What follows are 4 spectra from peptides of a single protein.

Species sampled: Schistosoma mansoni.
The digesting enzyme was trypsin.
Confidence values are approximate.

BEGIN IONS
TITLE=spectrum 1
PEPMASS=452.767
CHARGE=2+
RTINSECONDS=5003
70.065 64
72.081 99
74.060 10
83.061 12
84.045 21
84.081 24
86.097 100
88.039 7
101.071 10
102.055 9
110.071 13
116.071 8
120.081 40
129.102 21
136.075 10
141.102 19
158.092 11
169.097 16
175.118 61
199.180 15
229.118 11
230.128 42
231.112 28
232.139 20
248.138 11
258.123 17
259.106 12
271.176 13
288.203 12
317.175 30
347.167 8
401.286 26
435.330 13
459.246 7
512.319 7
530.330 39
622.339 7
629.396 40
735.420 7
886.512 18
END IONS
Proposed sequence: QFVELLR 0.99
Assignments: 72.081 = imm(V), 84.045 = imm(E-H2O), 86.097 = imm(L/I), 101.071 = a1, 102.055 = imm(E), 120.081 = imm(F), 158.092 = y1-NH3, 175.118 = y1, 229.118 = int VE, 248.138 = a2, 258.123 = b2-H2O, 259.106 = b2-NH3, 271.176 = y2-NH3, 288.203 = y2, 401.286 = y3, 512.319 = y4-H2O, 530.330 = y4, 629.396 = y5

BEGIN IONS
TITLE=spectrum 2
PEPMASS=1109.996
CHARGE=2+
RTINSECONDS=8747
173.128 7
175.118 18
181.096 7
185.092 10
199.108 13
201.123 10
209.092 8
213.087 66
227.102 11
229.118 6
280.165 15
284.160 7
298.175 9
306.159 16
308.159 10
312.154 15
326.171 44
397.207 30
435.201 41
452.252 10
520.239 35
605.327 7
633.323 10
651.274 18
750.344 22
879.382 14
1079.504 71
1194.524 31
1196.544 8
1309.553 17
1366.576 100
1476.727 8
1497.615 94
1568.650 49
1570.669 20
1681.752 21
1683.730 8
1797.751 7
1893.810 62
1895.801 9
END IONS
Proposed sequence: EPVPDLAMGDDSIEVTDEMR 0.99
Assignments: 173.128 = int SI-CO, 175.118 = y1, 185.092 = int PD-CO, 199.108 = a2, 201.123 = int SI, 209.092 = b2-H2O, 213.087 = int PD, 227.102 = b2, 229.118 = int DL, 298.175 = a3, 306.159 = y2, 308.159 = b3-H2O, 312.154 = int VPD, 326.171 = b3, 397.207 = int PDLA, 435.201 = y3, 520.239 = b5-H2O, 633.323 = b6-H2O, 651.274 = y5, 750.344 = y6, 879.382 = y7, 1079.504 = y9, 1194.524 = y10, 1309.553 = y11, 1366.576 = y12, 1497.615 = y13, 1568.650 = y14, 1681.752 = y15, 1893.810 = y17, 1895.801 = b18-H2O

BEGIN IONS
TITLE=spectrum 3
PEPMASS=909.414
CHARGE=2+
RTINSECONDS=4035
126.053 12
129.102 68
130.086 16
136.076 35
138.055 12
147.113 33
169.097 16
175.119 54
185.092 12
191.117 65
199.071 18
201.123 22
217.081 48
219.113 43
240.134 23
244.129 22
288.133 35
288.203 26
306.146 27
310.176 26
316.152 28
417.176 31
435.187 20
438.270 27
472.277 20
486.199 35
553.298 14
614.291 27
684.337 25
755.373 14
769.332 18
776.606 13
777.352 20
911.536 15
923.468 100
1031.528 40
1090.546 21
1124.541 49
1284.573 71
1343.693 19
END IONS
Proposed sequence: AFSEVC[+57.0215]SNPAAMDKYK 0.99
Assignments: 129.102 = y1-H2O, 130.086 = y1-NH3, 136.076 = imm(Y), 147.113 = y1, 169.097 = int PA, 191.117 = a2, 199.071 = int SE-H2O, 217.081 = int SE, 219.113 = b2, 240.134 = int PAA, 244.129 = int DK, 288.133 = b3-H2O, 306.146 = b3, 310.176 = y2, 316.152 = int SEV, 417.176 = b4-H2O, 435.187 = b4, 438.270 = y3, 486.199 = int PAAMD, 553.298 = y4, 684.337 = y5, 755.373 = y6, 923.468 = y8, 1124.541 = y10, 1284.573 = y11

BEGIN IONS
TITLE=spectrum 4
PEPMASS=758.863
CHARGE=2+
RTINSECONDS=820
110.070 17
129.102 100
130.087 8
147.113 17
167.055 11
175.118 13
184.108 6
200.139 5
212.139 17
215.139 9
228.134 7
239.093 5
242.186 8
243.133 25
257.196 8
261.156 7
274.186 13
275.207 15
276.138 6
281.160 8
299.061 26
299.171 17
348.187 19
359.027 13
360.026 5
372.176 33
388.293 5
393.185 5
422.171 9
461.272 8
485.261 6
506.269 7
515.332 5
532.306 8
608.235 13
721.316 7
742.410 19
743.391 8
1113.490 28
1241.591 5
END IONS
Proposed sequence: M[+15.9949]KKPSHAIADC[+57.0215]DK 0.99
Assignments: 110.070 = imm(H), 129.102 = y1-H2O, 130.087 = y1-NH3, 147.113 = y1, 212.139 = b2-CH4SO, 276.138 = b2, 422.171 = y3, 608.235 = y5, 721.316 = y6, 1113.490 = y10, 1241.591 = y11

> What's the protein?
Putative heat shock protein 70 (Hsp70)-interacting protein (G4VJJ1).

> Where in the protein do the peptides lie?
QFVELLR (11-17), EPVPDLAMGDDSIEVTDEMR (79-98), MKKPSHAIADCDK (148-160), AFSEVCSNPAAMDKYK (296-311).

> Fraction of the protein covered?
16% of the sequence (56 out of 356 residues).